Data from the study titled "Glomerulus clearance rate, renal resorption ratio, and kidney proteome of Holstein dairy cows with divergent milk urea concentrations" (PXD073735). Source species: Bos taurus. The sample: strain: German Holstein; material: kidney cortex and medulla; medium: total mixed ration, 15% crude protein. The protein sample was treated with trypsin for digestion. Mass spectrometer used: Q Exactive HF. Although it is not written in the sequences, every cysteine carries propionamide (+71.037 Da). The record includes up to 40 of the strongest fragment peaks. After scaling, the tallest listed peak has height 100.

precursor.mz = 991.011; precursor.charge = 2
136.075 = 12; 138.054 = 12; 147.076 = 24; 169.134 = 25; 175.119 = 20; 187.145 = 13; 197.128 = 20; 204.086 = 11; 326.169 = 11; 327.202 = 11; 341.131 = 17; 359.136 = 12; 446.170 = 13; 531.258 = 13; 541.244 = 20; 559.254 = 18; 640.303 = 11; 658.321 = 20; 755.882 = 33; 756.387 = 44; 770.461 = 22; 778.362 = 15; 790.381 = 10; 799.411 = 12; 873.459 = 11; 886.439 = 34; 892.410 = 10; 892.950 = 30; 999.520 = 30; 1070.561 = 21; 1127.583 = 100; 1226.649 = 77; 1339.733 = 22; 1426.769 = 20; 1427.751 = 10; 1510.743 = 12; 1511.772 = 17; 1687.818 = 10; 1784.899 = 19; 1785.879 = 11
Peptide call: PVPSCSIVGAISSYFVQR
Conf.: confident
Not ruled out: n/a
Bonds covered: 10 of 17 | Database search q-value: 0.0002 | Protein: Xylulose kinase (XYLB, Q3SYZ6) | Location: 248-265 | Order not shown by the fragments: P1-V2, P3-C5, S13-Q17
Peak annotations: 136.08 imm(Y); 169.13 a2+; 175.12 y1+; 197.13 b2+; 359.14 PSC internal; 446.17 PSCS internal; 559.25 PSCSI internal; 658.32 PSCSIV internal; 799.41 y6+; 886.44 y7+; 892.95 y16++; 999.52 y8+; 1070.56 y9+; 1127.58 y10+; 1226.65 y11+; 1339.73 y12+; 1426.77 y13+; 1784.90 y16+